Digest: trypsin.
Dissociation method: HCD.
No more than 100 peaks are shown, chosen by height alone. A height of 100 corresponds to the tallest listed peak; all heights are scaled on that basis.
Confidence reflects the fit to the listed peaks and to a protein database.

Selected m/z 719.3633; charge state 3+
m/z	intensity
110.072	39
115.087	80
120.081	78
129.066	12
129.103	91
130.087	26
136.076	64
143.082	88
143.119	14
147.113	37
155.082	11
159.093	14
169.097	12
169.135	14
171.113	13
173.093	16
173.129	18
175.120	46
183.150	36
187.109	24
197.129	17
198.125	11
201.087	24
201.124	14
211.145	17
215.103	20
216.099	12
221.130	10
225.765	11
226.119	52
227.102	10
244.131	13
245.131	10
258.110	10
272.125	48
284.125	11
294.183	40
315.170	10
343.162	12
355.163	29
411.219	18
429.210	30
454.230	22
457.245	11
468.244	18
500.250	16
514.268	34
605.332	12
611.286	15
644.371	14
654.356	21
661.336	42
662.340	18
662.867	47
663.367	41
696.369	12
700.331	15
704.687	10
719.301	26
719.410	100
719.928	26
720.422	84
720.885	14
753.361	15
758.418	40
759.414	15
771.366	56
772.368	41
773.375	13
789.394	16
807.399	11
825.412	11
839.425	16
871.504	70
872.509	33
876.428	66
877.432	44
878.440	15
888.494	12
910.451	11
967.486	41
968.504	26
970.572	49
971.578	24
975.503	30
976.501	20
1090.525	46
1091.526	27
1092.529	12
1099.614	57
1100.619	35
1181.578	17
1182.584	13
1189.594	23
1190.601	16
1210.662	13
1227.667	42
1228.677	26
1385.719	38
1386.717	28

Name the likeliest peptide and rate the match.
AAEAGGDKAPVVDVSQFGYFK (0.99)

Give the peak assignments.
147.11  y(1)+ +K
294.18  y(2)+ +F
457.25  y(3)+ +Y
514.27  y(4)+ +G
661.34  y(5)+ +F
789.39  y(6)+ +Q
876.43  y(7)+ +S
975.50  y(8)+ +V
1090.53  y(9)+ +D
1189.59  y(10)+ +V
1385.72  y(12)+ +PV
143.08  b(2)+ +AA
272.13  b(3)+ +E
343.16  b(4)+ +A
700.33  b(8)+
771.37  b(9)+ +A
967.49  b(11)+ +PV
1181.58  b(13)+ +VD
129.10  y(1)-H2O+
130.09  y(1)-NH3+
753.36  b(9)-H2O+
115.09  a(2)+
244.13  a(3)+
315.17  a(4)+
129.07  internal AG
169.10  internal AP
169.14  internal PV-CO
173.09  internal AE-CO
187.11  internal VS
197.13  internal PV
201.09  internal AE
215.10  internal VD
216.10  internal SQ
258.11  internal EAG
120.08  imm F
136.08  imm Y
662.34  y(5)+ M+1
772.37  b(9)+ M+1
773.38  b(9)+ M+2
877.43  y(7)+ M+1
878.44  y(7)+ M+2
976.50  y(8)+ M+1
1091.53  y(9)+ M+1
1092.53  y(9)+ M+2
1182.58  b(13)+ M+1
1190.60  y(10)+ M+1
1386.72  y(12)+ M+1

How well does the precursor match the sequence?
The expected m/z is 719.3601, making the error +4.4 ppm.

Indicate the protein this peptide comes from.
Large ribosomal subunit protein uL15/eL18 domain-containing protein (CFC21_022506, A0A9R1EBU4), residues 87 to 107; number of other genes with the same peptide: 2.